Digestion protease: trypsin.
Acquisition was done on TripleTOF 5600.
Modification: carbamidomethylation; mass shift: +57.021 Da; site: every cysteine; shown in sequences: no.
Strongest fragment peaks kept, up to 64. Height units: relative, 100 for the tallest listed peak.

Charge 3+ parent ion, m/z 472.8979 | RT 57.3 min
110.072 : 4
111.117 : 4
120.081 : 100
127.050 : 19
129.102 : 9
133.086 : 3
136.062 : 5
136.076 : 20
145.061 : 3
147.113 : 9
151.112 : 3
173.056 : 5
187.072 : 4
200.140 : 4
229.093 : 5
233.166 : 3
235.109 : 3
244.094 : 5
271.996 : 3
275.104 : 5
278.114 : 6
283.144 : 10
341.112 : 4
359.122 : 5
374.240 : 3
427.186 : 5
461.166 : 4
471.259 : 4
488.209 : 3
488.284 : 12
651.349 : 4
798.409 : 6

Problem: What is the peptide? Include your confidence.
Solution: GDADFIFYNNLK, probability 0.99

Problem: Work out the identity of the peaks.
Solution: 120.081: Imm-F | 129.102: y1-H2O | 136.076: Imm-Y | 145.061: a2 | 147.113: y1 | 173.056: b2 | 187.072: int(DA) | 229.093: int(NN) | 244.094: b3 | 278.114: int(YN) | 341.112: b4-H2O | 359.122: b4 | 374.240: y3 | 471.259: y4-NH3 | 488.284: y4 | 651.349: y5 | 798.409: y6

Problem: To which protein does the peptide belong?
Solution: TerD family protein (IE979_00485, A0A927DP48), residues 56 to 67 (not unique: other genes encoding it, 4).

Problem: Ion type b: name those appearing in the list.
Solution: b2, b3 and b4.

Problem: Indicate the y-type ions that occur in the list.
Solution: y1, y3, y4, y5 and y6.

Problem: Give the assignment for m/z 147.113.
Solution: That's y1 at m/z 147.113, in other words the last residue (K), charge 1+.